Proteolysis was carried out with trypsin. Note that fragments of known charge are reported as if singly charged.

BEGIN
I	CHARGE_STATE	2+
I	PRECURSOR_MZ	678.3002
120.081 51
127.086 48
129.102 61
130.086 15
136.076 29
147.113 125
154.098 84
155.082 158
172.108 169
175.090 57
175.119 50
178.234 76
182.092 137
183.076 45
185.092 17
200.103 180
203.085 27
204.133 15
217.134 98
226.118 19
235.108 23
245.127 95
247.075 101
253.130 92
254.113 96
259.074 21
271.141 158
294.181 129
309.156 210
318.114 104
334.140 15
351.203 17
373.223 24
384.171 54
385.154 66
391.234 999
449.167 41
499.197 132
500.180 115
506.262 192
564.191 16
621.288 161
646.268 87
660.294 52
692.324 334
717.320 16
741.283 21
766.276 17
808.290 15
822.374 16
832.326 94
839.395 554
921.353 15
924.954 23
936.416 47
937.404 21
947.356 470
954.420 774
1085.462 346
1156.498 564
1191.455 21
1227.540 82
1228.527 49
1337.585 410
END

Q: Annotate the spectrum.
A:
  391.234 y3
  954.420 y8
  1156.498 y10
  839.395 y7
  947.356 b9-H2O
  1085.462 y9
  692.324 y6
  506.262 y4
  200.103 b2
  172.108 a2
  621.288 y5
  271.141 b3
  182.092 b2-H2O
  499.197 b5-H2O
  294.181 y2
  147.113 y1
  500.180 b5-NH3
  318.114 internal-AMD
  247.075 internal-MD
  217.134 internal-PF-CO
  254.113 b3-NH3
  245.127 internal-PF
  832.326 b8-H2O
  253.130 b3-H2O
  646.268 b6-H2O
  1227.540 y11
  385.154 b4-NH3
  129.102 y1-H2O
  175.090 internal-AM-CO
  384.171 b4-H2O
  120.081 immonium F
  936.416 y8-H2O
  183.076 b2-NH3
  449.167 internal-DFAD
  203.085 internal-AM
  373.223 y3-H2O
  937.404 y8-NH3
  822.374 y7-NH3
  334.140 internal-DFA
  130.086 y1-NH3

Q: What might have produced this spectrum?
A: QAAMDFADDPFK
How sure: high
Could also be: n/a

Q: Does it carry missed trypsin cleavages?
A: It has none.

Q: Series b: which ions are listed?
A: b2 and b3.

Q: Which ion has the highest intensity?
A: m/z 391.234 represents y3, namely the last 3 residues (PFK), charge 1+.